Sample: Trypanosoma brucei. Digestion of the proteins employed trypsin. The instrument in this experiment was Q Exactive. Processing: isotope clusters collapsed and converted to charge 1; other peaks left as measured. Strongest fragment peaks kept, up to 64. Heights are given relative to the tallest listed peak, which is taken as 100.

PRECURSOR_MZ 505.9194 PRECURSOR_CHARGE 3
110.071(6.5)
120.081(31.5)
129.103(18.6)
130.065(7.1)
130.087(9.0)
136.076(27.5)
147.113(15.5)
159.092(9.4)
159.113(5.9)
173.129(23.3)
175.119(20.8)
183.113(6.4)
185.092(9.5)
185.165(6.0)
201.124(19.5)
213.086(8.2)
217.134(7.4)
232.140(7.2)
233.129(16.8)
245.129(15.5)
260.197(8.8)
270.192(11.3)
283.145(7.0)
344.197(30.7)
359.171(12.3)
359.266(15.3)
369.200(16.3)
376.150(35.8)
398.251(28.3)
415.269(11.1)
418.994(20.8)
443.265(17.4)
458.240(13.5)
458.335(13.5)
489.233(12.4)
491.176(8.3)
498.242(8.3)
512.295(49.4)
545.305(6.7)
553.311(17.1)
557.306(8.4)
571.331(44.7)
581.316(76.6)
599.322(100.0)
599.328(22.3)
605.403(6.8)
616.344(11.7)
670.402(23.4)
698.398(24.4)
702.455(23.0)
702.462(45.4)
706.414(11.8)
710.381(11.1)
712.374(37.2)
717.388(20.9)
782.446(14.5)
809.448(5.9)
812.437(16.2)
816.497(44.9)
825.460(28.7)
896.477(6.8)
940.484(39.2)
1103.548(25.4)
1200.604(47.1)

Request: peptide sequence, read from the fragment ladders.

The precursor at m/z 505.9194, charge 3+, has a neutral mass of 1514.736 Da.

In the y series, reading runs from the C-terminus and begins at water plus a proton (19.018):
y1 175.119: +156.101 = R
y2 232.140: +57.021 = G
y3 369.200: +137.060 = H
y4 498.242: +129.042 = E
y6 712.374: +214.132 = tentatively L/I + T, order unknown
y7 825.460: +113.086 = L/I
y8 940.484: +115.024 = D
y9 1103.548: +163.064 = Y
y10 1200.604: +97.056 = P
From: last y ion; to: whole peptide (MH+); difference: 315.14 = tentatively E + W, order unknown

Reading, N- to C-terminus: <gap 315.14>PYDL<gap 214.132>EHGR (unresolved stretches are given as masses). Read L as L or I.

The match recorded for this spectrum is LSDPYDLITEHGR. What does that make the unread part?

The gap of 315.14 is LSD, calculated 315.143.
The gap of 214.132 is IT, calculated 214.132.
Calculated mass 1514.737 Da; observed 1514.736 Da.

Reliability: 99%
Peak assignments: 175.119 -> y1+ +R; 232.140 -> y2+ +G; 369.200 -> y3+ +H; 498.242 -> y4+ +E; 712.374 -> y6+ +IT; 825.460 -> y7+ +L; 940.484 -> y8+ +D; 1103.548 -> y9+ +Y; 1200.604 -> y10+ +P; 201.124 -> b2+ +LS; 183.113 -> b2-H2O+; 173.129 -> a2+; 376.150 -> internal DPY; 489.233 -> internal PYDL; 491.176 -> internal DPYD; 110.071 -> Imm-H; 136.076 -> Imm-Y